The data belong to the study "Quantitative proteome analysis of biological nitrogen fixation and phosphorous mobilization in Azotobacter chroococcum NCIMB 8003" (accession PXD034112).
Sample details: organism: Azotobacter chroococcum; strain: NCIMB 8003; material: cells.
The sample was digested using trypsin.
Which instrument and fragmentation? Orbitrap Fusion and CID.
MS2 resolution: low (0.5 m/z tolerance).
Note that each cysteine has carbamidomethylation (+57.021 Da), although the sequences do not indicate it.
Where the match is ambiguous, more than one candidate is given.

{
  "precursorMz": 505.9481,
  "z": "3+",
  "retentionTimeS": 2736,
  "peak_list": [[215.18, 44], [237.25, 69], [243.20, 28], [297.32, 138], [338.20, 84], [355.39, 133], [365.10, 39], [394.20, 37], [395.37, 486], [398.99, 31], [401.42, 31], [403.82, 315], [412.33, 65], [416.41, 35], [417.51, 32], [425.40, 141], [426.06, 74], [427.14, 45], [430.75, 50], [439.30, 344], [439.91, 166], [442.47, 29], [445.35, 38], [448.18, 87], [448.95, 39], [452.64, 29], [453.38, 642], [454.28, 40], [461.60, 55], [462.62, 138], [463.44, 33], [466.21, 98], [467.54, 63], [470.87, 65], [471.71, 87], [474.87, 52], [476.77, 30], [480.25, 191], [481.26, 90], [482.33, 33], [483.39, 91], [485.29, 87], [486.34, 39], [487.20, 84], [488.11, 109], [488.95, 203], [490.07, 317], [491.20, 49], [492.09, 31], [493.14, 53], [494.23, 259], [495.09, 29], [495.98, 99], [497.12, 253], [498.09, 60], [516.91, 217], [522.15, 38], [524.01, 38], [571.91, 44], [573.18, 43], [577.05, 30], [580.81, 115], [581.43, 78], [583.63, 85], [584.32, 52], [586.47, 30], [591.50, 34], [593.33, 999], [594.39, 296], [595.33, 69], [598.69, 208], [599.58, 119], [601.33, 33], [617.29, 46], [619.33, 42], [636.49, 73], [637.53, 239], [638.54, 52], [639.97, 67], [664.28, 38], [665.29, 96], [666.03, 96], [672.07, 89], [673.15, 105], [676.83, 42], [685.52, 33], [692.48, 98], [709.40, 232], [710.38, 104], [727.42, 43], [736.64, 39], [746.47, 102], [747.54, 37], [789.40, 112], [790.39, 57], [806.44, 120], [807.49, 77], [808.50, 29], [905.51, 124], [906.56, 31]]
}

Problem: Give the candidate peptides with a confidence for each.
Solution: EILQKDPVIDSMK
Confidence: 0.99
Other candidates: none found

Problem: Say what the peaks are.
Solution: a2 = 215.18; b2 = 243.20; y5 2+ = 297.32; b6-H2O 2+ = 355.39; y7 2+ = 395.37; b7-H2O 2+ = 403.82; b8 2+ = 462.62; b4-H2O = 466.21; y4 = 480.25; y9 2+ = 516.91; y10 2+ = 580.81; y5 = 593.33; y11 2+ = 637.53; y6 = 692.48; b6 = 727.42; y7 = 789.40; y7 iso1 = 790.39

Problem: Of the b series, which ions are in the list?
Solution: b2, b6 and b8.

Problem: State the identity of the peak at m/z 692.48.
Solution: Identity of m/z 692.48: y6 - the last 6 residues (VIDSMK), charge 1+.

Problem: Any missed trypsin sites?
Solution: 1, namely after K5.

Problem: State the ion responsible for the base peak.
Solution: mz=593.33; ion=y5; description=the last 5 residues (IDSMK), charge 1+